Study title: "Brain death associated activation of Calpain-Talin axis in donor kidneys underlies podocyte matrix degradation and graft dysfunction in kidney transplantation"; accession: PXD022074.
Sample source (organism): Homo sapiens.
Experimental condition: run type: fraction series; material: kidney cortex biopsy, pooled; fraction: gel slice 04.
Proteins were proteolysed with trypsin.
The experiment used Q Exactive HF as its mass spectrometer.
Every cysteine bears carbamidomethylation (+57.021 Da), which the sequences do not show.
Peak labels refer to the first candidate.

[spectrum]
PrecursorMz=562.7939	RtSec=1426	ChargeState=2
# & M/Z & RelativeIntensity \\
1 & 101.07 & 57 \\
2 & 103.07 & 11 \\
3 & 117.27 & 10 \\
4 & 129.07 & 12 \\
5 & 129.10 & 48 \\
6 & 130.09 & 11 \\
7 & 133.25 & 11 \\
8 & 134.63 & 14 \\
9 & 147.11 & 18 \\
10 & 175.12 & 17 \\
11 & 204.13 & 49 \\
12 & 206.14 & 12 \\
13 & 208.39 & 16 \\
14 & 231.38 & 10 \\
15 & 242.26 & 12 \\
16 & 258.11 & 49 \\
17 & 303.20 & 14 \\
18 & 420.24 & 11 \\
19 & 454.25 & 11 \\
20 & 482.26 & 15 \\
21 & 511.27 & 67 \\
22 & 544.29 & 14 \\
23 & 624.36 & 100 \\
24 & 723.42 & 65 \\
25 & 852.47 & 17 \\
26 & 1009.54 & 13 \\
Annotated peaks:
101.07	imm(Q)
175.12	y(1)
258.11	int QE
454.25	y(4)
482.26	y(9)-NH3 2+
511.27	y(5)
624.36	y(6)
723.42	y(7)
852.47	y(8)
Putative peptide: GSQEVLGHAAR
ID confidence: firm
PTMs: none
Precursor mass error: -0.2 ppm
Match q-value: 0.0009
Protein: Man(5)GlcNAc(2)-PP-dolichol translocation protein RFT1 (RFT1, Q96AA3)
Residues: 2-12